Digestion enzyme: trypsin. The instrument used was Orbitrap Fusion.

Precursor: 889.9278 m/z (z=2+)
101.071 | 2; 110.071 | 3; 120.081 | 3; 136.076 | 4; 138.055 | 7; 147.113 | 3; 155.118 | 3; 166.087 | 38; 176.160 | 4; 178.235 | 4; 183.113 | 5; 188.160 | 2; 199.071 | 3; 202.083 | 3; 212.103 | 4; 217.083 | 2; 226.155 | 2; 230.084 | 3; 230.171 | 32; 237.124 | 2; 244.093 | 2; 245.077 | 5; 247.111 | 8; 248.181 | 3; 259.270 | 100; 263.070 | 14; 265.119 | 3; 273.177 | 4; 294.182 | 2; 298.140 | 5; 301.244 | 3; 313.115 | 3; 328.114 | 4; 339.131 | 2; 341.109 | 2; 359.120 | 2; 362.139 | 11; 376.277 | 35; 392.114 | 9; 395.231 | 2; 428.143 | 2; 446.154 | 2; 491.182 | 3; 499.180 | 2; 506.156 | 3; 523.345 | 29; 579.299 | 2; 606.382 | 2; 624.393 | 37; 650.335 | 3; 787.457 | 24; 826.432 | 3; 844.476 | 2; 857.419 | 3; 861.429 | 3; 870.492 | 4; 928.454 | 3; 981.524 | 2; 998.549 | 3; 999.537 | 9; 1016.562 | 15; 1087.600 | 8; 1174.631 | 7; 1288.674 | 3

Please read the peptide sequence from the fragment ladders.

The 2+ precursor at m/z 889.9278 corresponds to a neutral mass of 1777.841 Da.

The y ladder begins at 19.018 (water plus a proton) and is read from the C-terminus:
y1 376.277: +357.259 = K(+229.16)
y2 523.345: +147.068 = F
y3 624.393: +101.048 = T
y4 787.457: +163.064 = Y
y6 1016.562: +229.105 = tentatively Q + T, order unknown
y7 1087.600: +71.038 = A
y8 1174.631: +87.031 = S
y9 1288.674: +114.043 = N
How far from the last y ion to MH+? 490.17 = a gap (residues unknown)

For the b series, read from the N-terminus and start from a proton (1.007):
b2 247.111: +246.104 = tentatively M(+15.99) + V, order unknown
b3 362.139: +115.028 = D
b4 491.182: +129.043 = E

Result: [gap 246.104]DENSA[gap 229.105]YTFK(tmt), incomplete where a mass is shown.

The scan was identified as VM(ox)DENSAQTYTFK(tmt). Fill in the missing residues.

246.104: VM(ox), 246.104 by calculation
229.105: QT, 229.106 by calculation
The whole peptide comes to 1777.840 Da, against 1777.841 measured.

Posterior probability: 99%
Assigned peaks: 376.277 y1, 523.345 y2, 624.393 y3, 787.457 y4, 1016.562 y6, 1087.600 y7, 1174.631 y8, 1288.674 y9, 247.111 b2, 362.139 b3, 491.182 b4, 606.382 y3-H2O, 870.492 y5-H2O, 998.549 y6-H2O, 999.537 y6-NH3, 183.113 b2-CH4SO, 298.140 b3-CH4SO, 341.109 int DEN-H2O, 359.120 int DEN, 392.114 int M(ox)DE, 446.154 int DENS, 506.156 int M(ox)DEN, 101.071 immonium Q, 120.081 immonium F, 136.076 immonium Y, 230.171 intact tag